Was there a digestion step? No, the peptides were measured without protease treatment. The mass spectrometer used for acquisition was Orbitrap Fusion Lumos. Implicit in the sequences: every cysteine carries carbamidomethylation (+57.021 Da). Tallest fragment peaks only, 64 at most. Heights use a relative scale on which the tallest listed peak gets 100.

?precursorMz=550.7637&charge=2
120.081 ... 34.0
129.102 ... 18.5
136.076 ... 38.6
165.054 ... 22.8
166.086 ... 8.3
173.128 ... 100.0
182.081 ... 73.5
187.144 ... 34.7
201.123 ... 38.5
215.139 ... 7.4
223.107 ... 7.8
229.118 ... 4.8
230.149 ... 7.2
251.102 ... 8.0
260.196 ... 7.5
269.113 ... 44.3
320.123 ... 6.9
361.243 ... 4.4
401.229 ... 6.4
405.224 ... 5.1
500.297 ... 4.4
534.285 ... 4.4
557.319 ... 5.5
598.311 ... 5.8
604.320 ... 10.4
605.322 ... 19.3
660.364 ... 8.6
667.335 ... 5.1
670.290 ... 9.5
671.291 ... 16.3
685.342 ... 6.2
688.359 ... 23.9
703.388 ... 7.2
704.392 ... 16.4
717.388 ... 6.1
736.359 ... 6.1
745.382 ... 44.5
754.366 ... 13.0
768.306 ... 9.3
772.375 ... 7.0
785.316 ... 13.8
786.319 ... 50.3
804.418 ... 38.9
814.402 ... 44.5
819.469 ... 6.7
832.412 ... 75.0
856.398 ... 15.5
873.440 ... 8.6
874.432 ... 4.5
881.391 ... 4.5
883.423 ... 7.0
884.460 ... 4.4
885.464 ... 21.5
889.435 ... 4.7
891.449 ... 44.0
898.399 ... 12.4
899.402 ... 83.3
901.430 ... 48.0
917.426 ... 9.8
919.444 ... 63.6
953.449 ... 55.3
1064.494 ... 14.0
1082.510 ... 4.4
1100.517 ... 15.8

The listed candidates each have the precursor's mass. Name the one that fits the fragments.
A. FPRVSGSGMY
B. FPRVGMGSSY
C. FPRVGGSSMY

B, peptide FPRVGMGSSY.

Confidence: 99%
Explained peaks:
182.08,y1
269.11,y2
856.40,y8
953.45,y9
401.23,b3
500.30,b4
557.32,b5
688.36,b6
745.38,b7
832.41,b8
919.44,b9
251.10,y2-H2O
814.40,b8-H2O
901.43,b9-H2O
660.36,a6
717.39,a7
804.42,a8
891.45,a9
1100.52,precursor
598.31,internal PRVGMG
120.08,F immonium
136.08,Y immonium